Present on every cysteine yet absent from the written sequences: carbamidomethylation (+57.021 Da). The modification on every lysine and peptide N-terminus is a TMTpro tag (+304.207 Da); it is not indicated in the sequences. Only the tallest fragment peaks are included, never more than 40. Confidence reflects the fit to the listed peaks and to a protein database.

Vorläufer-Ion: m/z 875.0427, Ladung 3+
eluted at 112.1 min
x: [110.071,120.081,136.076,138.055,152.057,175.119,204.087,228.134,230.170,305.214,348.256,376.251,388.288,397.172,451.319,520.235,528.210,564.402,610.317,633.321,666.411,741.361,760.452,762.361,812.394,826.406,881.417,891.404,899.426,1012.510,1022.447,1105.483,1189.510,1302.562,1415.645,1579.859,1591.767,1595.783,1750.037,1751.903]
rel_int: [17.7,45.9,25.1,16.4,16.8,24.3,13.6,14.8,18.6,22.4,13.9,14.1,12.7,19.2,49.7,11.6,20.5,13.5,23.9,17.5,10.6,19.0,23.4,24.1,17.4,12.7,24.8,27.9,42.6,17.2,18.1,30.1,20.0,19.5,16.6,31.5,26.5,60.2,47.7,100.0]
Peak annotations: y1 175.119 | y4 520.235 | y5 633.321 | y6 762.361 | y7 891.404 | y8 1022.447 | b1 376.251 | b3 610.317 | b4 741.361 | b5 812.394 | b6 899.426 | b7 1012.510 | y9-H3PO4 1105.483 | b6-H2O 881.417 | a1 348.256 | tag ion 305.214
Possible identities:
  AM[+15.9949]SMASILT[+79.9663]NT[+79.9663]MEELEESR [95%]
Modified residues: oxidation on M2, phosphorylation on T9 and phosphorylation on T11; Chemical formula: C94[13C]7H174N24[15N]2O44P2S3; Calculated monoisotopic mass: 2622.0990 Da; Share of listed intensity explained: 35%; Backbone bonds with an ion: 12 of 18; Precursor neutral mass: 2622.106 Da; Order not fixed by the main ion series: M2-S3, L8-T11, E16-S18

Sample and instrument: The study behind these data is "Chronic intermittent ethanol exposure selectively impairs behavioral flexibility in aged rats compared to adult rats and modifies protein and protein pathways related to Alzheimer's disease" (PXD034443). Organism(s): Rattus norvegicus. Sample details: material: hippocampus; time: young adult (8 weeks old at start); extract: phosphopeptide enrichment; tmt mix: ethanol gavage and water gavage rats; fraction: 10. The peptides result from digestion with trypsin. Measured on Q Exactive HF.